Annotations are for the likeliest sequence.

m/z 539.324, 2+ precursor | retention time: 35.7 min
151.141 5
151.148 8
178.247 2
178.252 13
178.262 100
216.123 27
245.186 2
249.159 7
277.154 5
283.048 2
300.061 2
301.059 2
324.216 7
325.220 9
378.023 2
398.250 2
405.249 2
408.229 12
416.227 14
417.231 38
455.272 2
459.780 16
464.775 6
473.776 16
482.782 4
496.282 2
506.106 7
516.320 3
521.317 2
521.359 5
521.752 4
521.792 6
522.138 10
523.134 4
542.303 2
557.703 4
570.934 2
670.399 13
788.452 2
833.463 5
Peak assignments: 245.186 is y2+, 398.250 is b3+, 455.272 is b4+, 542.303 is b5+, 670.399 is b6+, 833.463 is b7+, 417.231 is b7++, 473.776 is b8++, 408.229 is b7-H2O++, 464.775 is b8-H2O++, 405.249 is int(KYI)
Proposed sequence: RQLGSKYIL
Certainty: 99%
Monoisotopic mass: 1076.6342 Da; Intensity explained: 27%; Cleavages seen: 6 of 8; Organism: Homo sapiens; Residues whose order the peaks leave open: R1-L3

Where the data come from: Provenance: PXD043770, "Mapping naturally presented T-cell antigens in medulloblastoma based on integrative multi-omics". Material from Homo sapiens was analysed. The sample: material: brain tumor tissue; clinical group: medulloblastoma; extract: HLA class I immunoprecipitation (W6/32). Note that the peptides were measured with no protease digestion. Mass spectrometer: Orbitrap Fusion Lumos. Fragmentation method: CID.